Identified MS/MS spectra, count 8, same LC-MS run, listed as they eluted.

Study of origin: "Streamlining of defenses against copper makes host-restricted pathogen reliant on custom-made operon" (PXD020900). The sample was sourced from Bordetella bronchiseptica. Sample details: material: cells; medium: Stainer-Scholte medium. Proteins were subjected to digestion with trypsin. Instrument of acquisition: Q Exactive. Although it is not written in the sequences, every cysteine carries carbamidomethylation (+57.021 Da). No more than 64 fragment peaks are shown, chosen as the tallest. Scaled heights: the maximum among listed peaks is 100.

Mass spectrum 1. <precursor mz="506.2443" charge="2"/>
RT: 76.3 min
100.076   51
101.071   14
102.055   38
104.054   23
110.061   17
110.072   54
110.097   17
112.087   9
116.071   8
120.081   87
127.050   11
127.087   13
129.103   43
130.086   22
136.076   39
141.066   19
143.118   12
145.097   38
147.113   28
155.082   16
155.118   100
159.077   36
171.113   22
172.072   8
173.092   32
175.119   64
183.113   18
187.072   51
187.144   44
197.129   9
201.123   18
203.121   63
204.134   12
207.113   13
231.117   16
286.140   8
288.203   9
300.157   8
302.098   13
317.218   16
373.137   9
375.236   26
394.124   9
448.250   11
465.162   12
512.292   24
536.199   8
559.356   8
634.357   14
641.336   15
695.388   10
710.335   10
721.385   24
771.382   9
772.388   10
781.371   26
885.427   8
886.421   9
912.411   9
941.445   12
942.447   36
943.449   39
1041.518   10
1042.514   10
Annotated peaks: 147.113: y1 +K, 317.218: y3 +AV, 710.335: y6 +YDD, 781.371: y7 +A, 912.411: y8 +M, 231.117: b2 +VM, 129.103: y1-H2O, 130.086: y1-NH3, 203.121: a2, 104.054: Imm-M, 136.076: Imm-Y
Sequences that fit:
- VMAYDDAVK, 98%
Intensity explained: 20%

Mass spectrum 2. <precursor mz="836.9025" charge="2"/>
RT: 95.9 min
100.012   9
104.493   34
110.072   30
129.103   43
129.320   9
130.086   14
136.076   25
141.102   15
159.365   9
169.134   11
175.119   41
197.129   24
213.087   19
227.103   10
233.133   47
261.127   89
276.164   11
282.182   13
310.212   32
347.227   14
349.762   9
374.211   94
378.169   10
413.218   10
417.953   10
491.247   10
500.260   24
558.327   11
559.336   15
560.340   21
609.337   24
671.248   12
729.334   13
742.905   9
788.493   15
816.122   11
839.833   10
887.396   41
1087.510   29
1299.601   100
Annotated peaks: 175.119: y1 +R, 276.164: y2 +T, 413.218: y3 +H, 500.260: y4 +S, 729.334: y7 +GGD, 887.396: y9 +GT, 1087.510: y11 +TV, 1299.601: y13 +PD, 261.127: b2 +M[Oxidation]L, 374.211: b3 +L, 197.129: b2-CH4SO, 310.212: b3-CH4SO, 233.133: a2, 213.087: int PD, 110.072: Imm-H
Sequences that fit:
- M[Oxidation]LLPDTVGTGGDSHTR, 99%
Intensity explained: 62%

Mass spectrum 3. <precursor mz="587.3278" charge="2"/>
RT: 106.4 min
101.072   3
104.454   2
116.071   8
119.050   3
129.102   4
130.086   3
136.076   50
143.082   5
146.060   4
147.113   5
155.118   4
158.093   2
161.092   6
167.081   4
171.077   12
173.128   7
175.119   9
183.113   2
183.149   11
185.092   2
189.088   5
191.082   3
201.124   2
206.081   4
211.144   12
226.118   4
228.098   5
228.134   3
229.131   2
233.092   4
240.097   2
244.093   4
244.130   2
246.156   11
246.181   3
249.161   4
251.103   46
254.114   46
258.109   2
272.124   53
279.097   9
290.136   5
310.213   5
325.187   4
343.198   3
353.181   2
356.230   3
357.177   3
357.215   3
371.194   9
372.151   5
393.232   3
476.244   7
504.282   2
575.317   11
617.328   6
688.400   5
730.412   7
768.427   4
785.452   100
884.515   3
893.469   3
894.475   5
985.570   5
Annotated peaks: 175.119: y1 +R, 246.156: y2 +A, 476.244: y4 +TE, 575.317: y5 +V, 688.400: y6 +L, 785.452: y7 +P, 393.232: y7++, 884.515: y8 +V, 985.570: y9 +T, 189.088: b2 +ST, 290.136: b3 +T, 158.093: y1-NH3, 229.131: y2-NH3, 768.427: y7-NH3, 171.077: b2-H2O, 272.124: b3-H2O, 371.194: b4-H2O, 161.092: a2, 173.128: int TV-CO, 183.113: int TV-H2O, 183.149: int PL-CO, 201.124: int TV, 211.144: int PL, 310.213: int VPL
Sequences that fit:
- STTVPLVTEAR, 99%
Intensity explained: 51%

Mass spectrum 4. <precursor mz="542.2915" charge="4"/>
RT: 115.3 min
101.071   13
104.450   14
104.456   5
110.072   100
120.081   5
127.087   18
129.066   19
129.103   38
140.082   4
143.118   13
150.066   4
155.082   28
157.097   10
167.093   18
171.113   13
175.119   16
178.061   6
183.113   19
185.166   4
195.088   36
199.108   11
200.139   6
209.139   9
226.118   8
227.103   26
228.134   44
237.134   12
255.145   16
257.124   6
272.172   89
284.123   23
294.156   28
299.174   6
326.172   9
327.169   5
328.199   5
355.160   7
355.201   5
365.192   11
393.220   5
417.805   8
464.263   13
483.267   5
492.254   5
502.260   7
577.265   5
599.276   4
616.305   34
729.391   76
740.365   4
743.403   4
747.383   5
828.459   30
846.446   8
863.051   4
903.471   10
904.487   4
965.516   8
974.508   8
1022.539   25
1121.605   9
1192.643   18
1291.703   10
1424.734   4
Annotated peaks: 175.119: y1 +R, 272.172: y2 +P, 502.260: y4 +TE, 616.305: y5 +N, 729.391: y6 +I, 828.459: y7 +V, 965.516: y8 +H, 483.267: y8++, 1022.539: y9 +G, 1121.605: y10 +V, 1192.643: y11 +A, 1291.703: y12 +V, 743.403: y14++ +GH, 129.066: b2 +AG, 228.134: b3 +V, 299.174: b4 +A, 974.508: b11, 255.145: y2-NH3, 599.276: y5-NH3, 101.071: a2, 200.139: a3, 127.087: int GP-CO, 129.103: int GV-CO, 143.118: int VA-CO, 155.082: int GP, 157.097: int GV, 167.093: int GH-CO, 171.113: int VA, 195.088: int GH, 199.108: int PE-CO, 209.139: int HV-CO, 226.118: int AGP, 227.103: int PE, 237.134: int HV, 284.123: int GPE, 294.156: int VGH, 326.172: int PEV, 355.160: int AGPE, 365.192: int GHVA, 464.263: int HVIN, 110.072: Imm-H
Sequences that fit:
- AGVAGPEVGHVAVGHVINTEPR, 99%
Intensity explained: 86%

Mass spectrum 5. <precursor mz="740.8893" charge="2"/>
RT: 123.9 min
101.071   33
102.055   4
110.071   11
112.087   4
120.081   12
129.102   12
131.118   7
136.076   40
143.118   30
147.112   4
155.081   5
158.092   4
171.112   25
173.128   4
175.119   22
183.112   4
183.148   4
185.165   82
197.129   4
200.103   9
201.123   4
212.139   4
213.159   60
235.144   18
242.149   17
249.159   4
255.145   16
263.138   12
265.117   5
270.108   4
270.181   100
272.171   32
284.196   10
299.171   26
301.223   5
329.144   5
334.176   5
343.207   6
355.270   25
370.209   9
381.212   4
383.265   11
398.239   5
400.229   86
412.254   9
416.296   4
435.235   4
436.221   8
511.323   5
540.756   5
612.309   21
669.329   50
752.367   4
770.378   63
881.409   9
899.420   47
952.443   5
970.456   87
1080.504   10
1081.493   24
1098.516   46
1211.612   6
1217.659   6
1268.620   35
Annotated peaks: 175.119: y1 +R, 272.171: y2 +P, 343.207: y3 +A, 400.229: y4 +G, 612.309: y6 +PD, 669.329: y7 +G, 770.378: y8 +T, 899.420: y9 +E, 970.456: y10 +A, 1098.516: y11 +Q, 1268.620: y13 +GL, 213.159: b2 +VL, 270.181: b3 +G, 383.265: b4 +L, 511.323: b5 +Q, 158.092: y1-NH3, 255.145: y2-NH3, 752.367: y8-H2O, 881.409: y9-H2O, 952.443: y10-H2O, 1080.504: y11-H2O, 1081.493: y11-NH3, 540.756: y11-H2O++, 185.165: a2, 355.270: a4, 143.118: int LG-CO, 155.081: int GP, 171.112: int LG, 200.103: int QA, 242.149: int LQ, 270.108: int GPD, 284.196: int LGL, 299.171: int GLQ, 329.144: int QAE, 370.209: int GLQA, 412.254: int LGLQ, 101.071: Imm-Q, 102.055: Imm-E, 112.087: Imm-R-NH3
Sequences that fit:
- VLGLQAETGPDGAPR, 99%
Intensity explained: 84%

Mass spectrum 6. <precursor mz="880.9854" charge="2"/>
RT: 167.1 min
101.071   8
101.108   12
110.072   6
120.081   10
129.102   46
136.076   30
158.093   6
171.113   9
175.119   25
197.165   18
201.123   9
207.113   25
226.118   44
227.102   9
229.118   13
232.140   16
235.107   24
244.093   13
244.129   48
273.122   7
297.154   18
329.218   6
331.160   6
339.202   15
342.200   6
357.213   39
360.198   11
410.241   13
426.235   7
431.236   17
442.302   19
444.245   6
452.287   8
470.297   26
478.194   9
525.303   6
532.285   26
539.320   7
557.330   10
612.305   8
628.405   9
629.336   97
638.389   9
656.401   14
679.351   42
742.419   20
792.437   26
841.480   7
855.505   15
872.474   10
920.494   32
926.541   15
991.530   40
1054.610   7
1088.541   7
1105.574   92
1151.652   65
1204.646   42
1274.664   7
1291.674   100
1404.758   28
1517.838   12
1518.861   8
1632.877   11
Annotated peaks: 175.119: y1 +R, 232.140: y2 +G, 360.198: y3 +Q, 431.236: y4 +A, 532.285: y5 +T, 679.351: y6 +F, 792.437: y7 +I, 920.494: y8 +Q, 991.530: y9 +A, 1105.574: y10 +N, 1204.646: y11 +V, 1291.674: y12 +S, 1404.758: y13 +L, 1517.838: y14 +L, 1632.877: y15 +D, 244.129: b2 +KD, 357.213: b3 +L, 470.297: b4 +L, 557.330: b5 +S, 656.401: b6 +V, 841.480: b8 +NA, 158.093: y1-NH3, 1088.541: y10-NH3, 226.118: b2-H2O, 227.102: b2-NH3, 339.202: b3-H2O, 452.287: b4-H2O, 539.320: b5-H2O, 638.389: b6-H2O, 101.108: a1, 329.218: a3, 442.302: a4, 628.405: a6, 872.474: p-NH3++, 201.123: int LS, 229.118: int DL, 342.200: int DLL, 101.071: Imm-Q, 120.081: Imm-F
Sequences that fit:
- KDLLSVNAQIFTAQGR, 99%
Intensity explained: 64%
Probable co-eluting peptide: AYAGDMPQALIPGQATR, charge 2, m/z 880.44; its peaks: 235.107: b2, 478.194: b5, 629.336: y6, 742.419: y7, 855.505: y8, 926.541: y9, 1151.652: y11

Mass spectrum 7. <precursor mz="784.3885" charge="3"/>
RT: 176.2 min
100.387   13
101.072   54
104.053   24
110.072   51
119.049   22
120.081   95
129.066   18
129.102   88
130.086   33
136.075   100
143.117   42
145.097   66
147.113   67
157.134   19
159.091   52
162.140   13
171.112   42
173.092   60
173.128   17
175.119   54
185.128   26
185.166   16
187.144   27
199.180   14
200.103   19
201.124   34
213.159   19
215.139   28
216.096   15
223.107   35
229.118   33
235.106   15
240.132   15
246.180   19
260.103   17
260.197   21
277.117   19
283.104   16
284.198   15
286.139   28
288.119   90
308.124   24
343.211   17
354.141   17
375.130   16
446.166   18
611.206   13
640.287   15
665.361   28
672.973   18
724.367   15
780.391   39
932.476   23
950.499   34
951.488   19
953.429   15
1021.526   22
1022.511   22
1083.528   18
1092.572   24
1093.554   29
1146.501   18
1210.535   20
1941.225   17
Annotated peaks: 147.113: y1 +K, 260.197: y2 +L, 665.361: y5 +NQY, 780.391: y6 +D, 950.499: y8 +GL, 1021.526: y9 +A, 1092.572: y10 +A, 173.092: b2 +TA, 288.119: b3 +D, 1146.501: b11, 129.102: y1-H2O, 130.086: y1-NH3, 932.476: y8-H2O, 145.097: a2, 200.103: int AAG, 286.139: int DGI, 375.130: int DMQ, 101.072: Imm-Q, 104.053: Imm-M, 136.075: Imm-Y
Sequences that fit:
- TADMQAVEKDGIAAGLDNQYLK, 90%
Intensity explained: 44%

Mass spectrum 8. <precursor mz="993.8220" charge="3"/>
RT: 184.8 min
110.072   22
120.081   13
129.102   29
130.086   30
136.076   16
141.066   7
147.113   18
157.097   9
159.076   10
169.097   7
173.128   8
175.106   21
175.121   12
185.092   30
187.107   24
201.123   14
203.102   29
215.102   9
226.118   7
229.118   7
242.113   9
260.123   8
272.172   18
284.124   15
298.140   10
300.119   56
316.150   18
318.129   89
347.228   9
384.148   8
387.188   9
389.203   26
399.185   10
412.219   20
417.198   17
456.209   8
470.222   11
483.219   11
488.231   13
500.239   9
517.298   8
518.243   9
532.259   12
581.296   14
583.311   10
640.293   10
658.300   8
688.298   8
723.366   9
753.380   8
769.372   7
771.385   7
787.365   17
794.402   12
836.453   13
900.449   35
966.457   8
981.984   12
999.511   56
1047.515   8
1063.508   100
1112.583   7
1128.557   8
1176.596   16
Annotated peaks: 147.113: y1 +K, 347.228: y3 +TV, 581.296: y5 +SM[Oxidation], 794.402: y7 +NV, 966.457: y9 +GD, 1063.508: y10 +P, 532.259: y10++, 1176.596: y11 +L, 981.984: y18++, 203.102: b2 +TT, 318.129: b3 +D, 417.198: b4 +V, 518.243: b5 +T, 129.102: y1-H2O, 130.086: y1-NH3, 517.298: y5-CH4SO, 185.092: b2-H2O, 300.119: b3-H2O, 399.185: b4-H2O, 500.239: b5-H2O, 658.300: b7-H2O, 771.385: b8-H2O, 999.511: b10-H2O, 175.106: a2, 389.203: a4, 141.066: int TG-H2O, 159.076: int TG, 169.097: int PA, 173.128: int VT-CO, 187.107: int VS, 201.123: int VT, 215.102: int DV, 229.118: int ID, 242.113: int TGT-H2O, 260.123: int TGT, 284.124: int PAD, 298.140: int TDV-H2O, 316.150: int TDV, 384.148: int PGDN, 387.188: int GTID, 412.219: int PADK, 483.219: int PGDNV, 688.298: int PADKEM[Oxidation]
Sequences that fit:
- TTDVTGTIDLPADKEM[Oxidation]VLPGDNVSM[Oxidation]TVK, 90%
Intensity explained: 76%